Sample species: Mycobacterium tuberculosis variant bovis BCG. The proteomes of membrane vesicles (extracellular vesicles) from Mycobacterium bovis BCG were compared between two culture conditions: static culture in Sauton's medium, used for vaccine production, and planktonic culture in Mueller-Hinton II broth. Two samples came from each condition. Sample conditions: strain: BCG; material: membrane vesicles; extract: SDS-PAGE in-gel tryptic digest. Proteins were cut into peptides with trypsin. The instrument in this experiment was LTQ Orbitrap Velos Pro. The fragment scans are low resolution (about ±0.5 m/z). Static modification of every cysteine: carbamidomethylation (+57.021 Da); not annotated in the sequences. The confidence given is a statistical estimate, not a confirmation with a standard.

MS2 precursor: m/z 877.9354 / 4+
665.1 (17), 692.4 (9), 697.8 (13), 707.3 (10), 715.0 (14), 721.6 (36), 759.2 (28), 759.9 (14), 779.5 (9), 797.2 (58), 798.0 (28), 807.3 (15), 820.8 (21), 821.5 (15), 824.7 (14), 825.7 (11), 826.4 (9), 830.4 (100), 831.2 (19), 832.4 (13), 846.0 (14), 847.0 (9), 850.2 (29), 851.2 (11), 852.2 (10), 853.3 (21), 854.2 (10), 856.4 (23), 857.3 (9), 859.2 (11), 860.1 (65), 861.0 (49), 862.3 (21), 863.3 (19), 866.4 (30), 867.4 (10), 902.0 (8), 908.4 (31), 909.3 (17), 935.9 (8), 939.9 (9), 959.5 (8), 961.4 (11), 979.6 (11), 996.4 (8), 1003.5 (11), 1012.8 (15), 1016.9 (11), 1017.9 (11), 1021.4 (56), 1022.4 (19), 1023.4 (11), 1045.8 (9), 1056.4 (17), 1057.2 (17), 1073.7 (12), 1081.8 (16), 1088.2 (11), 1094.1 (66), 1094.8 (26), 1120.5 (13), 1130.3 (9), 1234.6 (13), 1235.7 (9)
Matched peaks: none made
Likeliest peptide: not identified
Precursor neutral mass: 3507.712 Da